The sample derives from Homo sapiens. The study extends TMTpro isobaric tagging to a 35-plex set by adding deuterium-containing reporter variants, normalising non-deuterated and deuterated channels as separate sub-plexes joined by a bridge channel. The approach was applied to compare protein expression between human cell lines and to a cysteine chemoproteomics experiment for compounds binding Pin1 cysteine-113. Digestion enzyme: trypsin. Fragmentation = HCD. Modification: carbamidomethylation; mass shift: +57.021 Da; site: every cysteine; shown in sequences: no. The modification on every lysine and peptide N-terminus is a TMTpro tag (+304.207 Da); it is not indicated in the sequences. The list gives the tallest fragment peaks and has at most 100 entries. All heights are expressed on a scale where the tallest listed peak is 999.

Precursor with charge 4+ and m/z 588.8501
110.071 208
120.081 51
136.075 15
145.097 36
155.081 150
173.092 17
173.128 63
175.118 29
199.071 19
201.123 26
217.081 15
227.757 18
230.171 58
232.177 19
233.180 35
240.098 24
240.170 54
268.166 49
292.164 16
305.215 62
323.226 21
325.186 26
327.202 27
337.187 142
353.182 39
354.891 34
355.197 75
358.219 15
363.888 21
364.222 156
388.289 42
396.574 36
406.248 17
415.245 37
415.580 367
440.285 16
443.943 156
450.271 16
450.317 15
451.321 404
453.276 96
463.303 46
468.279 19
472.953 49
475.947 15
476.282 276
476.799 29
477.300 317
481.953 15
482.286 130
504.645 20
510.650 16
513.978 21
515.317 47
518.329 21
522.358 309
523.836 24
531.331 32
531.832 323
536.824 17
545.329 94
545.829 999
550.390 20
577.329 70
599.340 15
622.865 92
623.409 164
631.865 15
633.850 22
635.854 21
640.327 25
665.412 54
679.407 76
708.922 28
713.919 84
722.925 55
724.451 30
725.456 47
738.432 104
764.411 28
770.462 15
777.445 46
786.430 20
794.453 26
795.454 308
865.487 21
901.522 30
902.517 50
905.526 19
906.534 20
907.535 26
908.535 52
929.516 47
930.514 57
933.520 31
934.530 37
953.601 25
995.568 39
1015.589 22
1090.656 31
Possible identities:
  KSEHPGLSIGDTAK, 99%
Calculated mass: 2351.3630 Da; Cleavages seen: 11 of 13; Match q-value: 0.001; Measured neutral mass: 2351.371 Da
Assigned peaks:
b4++: 545.829
y1: 451.321
b6+++: 415.580
b3++: 477.300
y2: 522.358
y5: 795.454
immonium H: 110.071
y3: 623.409
b4+++: 364.222
int(PG): 155.081
b8+++: 482.286
y4: 738.432
b7+++: 453.276
b6++: 622.865
b8-H2O++: 713.919
b7++: 679.407
int(PGLS): 355.197
b11+++: 577.329
int(LS-CO): 173.128
whole tag: 305.215
b8++: 722.925
y6: 908.535
int(PGL): 268.166
y5-H2O: 777.445
y7: 995.568
int(TA-CO): 145.097
b5+++: 396.574
b4: 1090.656
int(LS): 201.123
b3: 953.601
b11++: 865.487
int(SE-H2O): 199.071
int(PGLSI): 468.279
int(TA): 173.092
b4-H2O++: 536.824
b9-H2O++: 770.462
int(SE): 217.081
y10++: 631.865